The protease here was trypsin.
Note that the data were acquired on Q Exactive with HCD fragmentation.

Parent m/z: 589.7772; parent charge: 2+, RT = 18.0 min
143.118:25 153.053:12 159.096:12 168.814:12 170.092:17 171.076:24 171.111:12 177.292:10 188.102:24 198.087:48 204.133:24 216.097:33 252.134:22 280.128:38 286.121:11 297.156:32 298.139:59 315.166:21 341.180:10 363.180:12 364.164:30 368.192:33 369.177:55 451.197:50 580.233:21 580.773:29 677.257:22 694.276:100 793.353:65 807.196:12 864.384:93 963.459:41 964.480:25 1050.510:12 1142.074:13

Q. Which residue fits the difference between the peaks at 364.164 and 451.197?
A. The gap is 87.033, which matches serine (S), residue mass 87.032.

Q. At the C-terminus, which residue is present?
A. Lysine [K].

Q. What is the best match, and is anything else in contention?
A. QSVAVNESC[+57.0215]GK
Estimated probability: 0.99

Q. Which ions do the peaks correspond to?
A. {"204.133": "y2+", "364.164": "y3+", "451.197": "y4+", "580.233": "y5+", "694.276": "y6+", "793.353": "y7+", "864.384": "y8+", "963.459": "y9+", "216.097": "b2+", "315.166": "b3+", "677.257": "y6-NH3+", "198.087": "b2-H2O+", "297.156": "b3-H2O+", "298.139": "b3-NH3+", "368.192": "b4-H2O+", "369.177": "b4-NH3+", "188.102": "a2+", "580.773": "p-H2O++", "143.118": "int(VA-CO)", "171.111": "int(VA)"}

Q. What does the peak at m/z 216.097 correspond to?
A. m/z 216.097 represents b2+, namely the first 2 residues (QS), charge 1+.

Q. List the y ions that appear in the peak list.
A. y2, y3, y4, y5, y6, y7, y8 and y9.

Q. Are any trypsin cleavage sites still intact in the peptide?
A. No.

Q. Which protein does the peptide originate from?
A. Zyxin (Zyx, Q62523), residues 368 to 378.